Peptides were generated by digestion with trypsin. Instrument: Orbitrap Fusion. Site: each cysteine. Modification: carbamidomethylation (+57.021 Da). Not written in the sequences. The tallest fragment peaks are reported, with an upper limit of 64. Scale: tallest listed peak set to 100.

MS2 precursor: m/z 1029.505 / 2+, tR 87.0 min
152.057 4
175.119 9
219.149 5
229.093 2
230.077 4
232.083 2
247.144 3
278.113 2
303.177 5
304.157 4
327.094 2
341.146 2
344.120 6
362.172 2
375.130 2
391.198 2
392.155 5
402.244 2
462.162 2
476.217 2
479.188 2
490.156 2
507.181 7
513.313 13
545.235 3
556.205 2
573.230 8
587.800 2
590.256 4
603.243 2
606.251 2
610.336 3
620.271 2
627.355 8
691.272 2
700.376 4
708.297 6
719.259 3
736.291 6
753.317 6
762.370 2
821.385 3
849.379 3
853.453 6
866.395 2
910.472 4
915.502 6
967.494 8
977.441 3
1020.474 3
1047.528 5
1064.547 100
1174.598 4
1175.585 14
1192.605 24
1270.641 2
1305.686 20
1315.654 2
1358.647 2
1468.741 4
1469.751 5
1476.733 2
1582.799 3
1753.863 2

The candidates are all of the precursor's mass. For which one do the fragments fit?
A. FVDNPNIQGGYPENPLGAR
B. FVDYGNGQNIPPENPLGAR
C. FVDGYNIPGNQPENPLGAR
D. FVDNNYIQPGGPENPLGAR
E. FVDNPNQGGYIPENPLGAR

Option D: FVDNNYIQPGGPENPLGAR.

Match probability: 99%
Ion assignments:
175.119 y(1)
219.149 a(2)
229.093 NN internal
230.077 DN internal
247.144 b(2)
278.113 NY internal
303.177 y(3)
341.146 PEN internal
344.120 DNN internal
362.172 b(3)
391.198 NYI internal
392.155 NNY internal
476.217 b(4)
507.181 DNNY internal
513.313 y(5)
573.230 b(5)-NH3
587.800 y(12)-H2O^2+
590.256 b(5)
610.336 y(6)-NH3
627.355 y(6)
736.291 b(6)-NH3
753.317 b(6)
849.379 b(7)-NH3
853.453 y(8)
866.395 b(7)
910.472 y(9)
967.494 y(10)
977.441 b(8)-NH3
1047.528 y(11)-NH3
1064.547 y(11)
1174.598 y(12)-H2O
1175.585 y(12)-NH3
1192.605 y(12)
1305.686 y(13)
1468.741 y(14)
1469.751 y(14) isotope
1582.799 y(15)